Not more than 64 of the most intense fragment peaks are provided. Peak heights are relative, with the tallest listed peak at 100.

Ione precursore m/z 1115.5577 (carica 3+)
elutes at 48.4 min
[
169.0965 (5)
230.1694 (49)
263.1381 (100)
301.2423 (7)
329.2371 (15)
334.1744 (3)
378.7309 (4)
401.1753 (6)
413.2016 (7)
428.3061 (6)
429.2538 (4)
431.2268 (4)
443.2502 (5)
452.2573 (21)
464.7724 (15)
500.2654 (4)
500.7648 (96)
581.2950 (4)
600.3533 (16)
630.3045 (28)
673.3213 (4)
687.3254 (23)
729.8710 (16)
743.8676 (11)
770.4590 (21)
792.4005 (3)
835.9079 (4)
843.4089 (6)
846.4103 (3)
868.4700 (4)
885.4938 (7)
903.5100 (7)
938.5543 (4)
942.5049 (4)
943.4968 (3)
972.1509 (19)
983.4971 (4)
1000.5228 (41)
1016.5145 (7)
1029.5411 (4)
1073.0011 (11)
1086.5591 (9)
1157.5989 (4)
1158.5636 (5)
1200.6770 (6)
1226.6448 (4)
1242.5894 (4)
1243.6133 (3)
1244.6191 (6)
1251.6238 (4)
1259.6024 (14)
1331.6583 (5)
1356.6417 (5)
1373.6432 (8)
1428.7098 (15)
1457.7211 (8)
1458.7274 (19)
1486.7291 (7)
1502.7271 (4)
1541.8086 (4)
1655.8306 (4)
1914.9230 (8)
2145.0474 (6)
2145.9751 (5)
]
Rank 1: (tmt)-VVGDREN(deam)GSDNLPSSAGSGDK(tmt)PLSDPAPF
ID confidence: almost certain
Next best: none close
Calculated monoisotopic mass: 3343.6574 Da | Mass error: -1.8 ppm | Matched intensity: 69% | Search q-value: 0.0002 | Source protein: Tumor protein D54 (TPD52L2, O43399) | Location: 178-206 | Species: Homo sapiens | Neutral mass: 3343.651 Da | Order not shown by the fragments: G3-D4, G8-D10, S15-D20, P22-D25, P28-F29
Fragment matches:
[
169.0965 (5) "int(PA)"
230.1694 (49) "cleaved tag"
263.1381 (100) "y2"
301.2423 (7) "a1"
329.2371 (15) "b1"
334.1744 (3) "y3"
378.7309 (4) "b5++"
401.1753 (6) "int(DRE)"
413.2016 (7) "int(PLSD)"
428.3061 (6) "b2"
429.2538 (4) "n/a"
431.2268 (4) "y4"
443.2502 (5) "b6++"
452.2573 (21) "n/a"
464.7724 (15) "n/a"
500.2654 (4) "n/a"
500.7648 (96) "b7++"
581.2950 (4) "int(PLSDPA)"
600.3533 (16) "b4"
630.3045 (28) "b10++"
673.3213 (4) "n/a"
687.3254 (23) "b11++"
729.8710 (16) "n/a"
743.8676 (11) "b12++"
770.4590 (21) "n/a"
792.4005 (3) "b13++"
835.9079 (4) "b14++"
843.4089 (6) "n/a"
846.4103 (3) "n/a"
868.4700 (4) "b6-NH3"
885.4938 (7) "b6"
903.5100 (7) "n/a"
938.5543 (4) "n/a"
942.5049 (4) "n/a"
943.4968 (3) "n/a"
972.1509 (19) "n/a"
983.4971 (4) "b7-NH3"
1000.5228 (41) "b7"
1016.5145 (7) "n/a"
1029.5411 (4) "n/a"
1073.0011 (11) "b20++"
1086.5591 (9) "n/a"
1157.5989 (4) "n/a"
1158.5636 (5) "n/a"
1200.6770 (6) "y9"
1226.6448 (4) "n/a"
1242.5894 (4) "n/a"
1243.6133 (3) "n/a"
1244.6191 (6) "n/a"
1251.6238 (4) "b21++"
1259.6024 (14) "b10"
1331.6583 (5) "n/a"
1356.6417 (5) "n/a"
1373.6432 (8) "b11"
1428.7098 (15) "n/a"
1457.7211 (8) "b25++"
1458.7274 (19) "a12"
1486.7291 (7) "b12"
1502.7271 (4) "n/a"
1541.8086 (4) "n/a"
1655.8306 (4) "n/a"
1914.9230 (8) "n/a"
2145.0474 (6) "n/a"
2145.9751 (5) "n/a"
]

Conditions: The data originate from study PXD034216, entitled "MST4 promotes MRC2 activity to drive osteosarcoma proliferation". Organism: Homo sapiens. Proteins were cut into peptides with trypsin. Spectra were recorded on Orbitrap Fusion using HCD fragmentation.